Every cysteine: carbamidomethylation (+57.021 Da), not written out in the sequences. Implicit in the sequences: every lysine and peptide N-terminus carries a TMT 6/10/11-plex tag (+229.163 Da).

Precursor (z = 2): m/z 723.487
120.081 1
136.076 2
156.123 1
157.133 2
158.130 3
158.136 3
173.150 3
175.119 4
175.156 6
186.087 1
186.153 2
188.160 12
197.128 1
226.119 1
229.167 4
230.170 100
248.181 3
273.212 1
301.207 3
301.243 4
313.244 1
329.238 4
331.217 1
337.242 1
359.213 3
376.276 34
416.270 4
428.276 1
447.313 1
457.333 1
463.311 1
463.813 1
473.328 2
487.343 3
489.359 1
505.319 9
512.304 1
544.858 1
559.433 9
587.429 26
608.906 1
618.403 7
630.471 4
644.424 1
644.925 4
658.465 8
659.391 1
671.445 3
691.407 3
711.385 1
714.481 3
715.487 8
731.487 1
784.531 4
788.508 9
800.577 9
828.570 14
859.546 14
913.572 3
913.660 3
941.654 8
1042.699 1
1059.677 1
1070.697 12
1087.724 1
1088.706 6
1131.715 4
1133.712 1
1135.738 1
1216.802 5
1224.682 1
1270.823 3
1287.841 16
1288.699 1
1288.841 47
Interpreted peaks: 376.276 (y(1) +K); 505.319 (y(2) +E); 618.403 (y(3) +L); 731.487 (y(4) +L); 788.508 (y(5) +G); 859.546 (y(6) +A); 587.429 (b(1) +K); 658.465 (b(2) +A); 715.487 (b(3) +G); 828.570 (b(4) +L); 941.654 (b(5) +L); 1070.697 (b(6) +E); 559.433 (a(1)); 630.471 (a(2)); 800.577 (a(4)); 913.660 (a(5)); 1042.699 (a(6)); 714.481 (parent-H2O++); 230.170 (cleaved tag)
Suggested sequence: KAGLLEK
How sure: confident
Mods: only the fixed ones
Calculated mass: 1444.9586 Da
Share of listed intensity explained: 59%
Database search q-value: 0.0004
Protein: Arginase-1 (Arg1, Q61176)
Residues: 33-39

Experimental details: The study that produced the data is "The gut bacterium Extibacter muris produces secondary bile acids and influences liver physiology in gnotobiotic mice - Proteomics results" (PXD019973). Derived from Mus musculus. Protease for the digest: trypsin. The spectra were recorded on Q Exactive HF.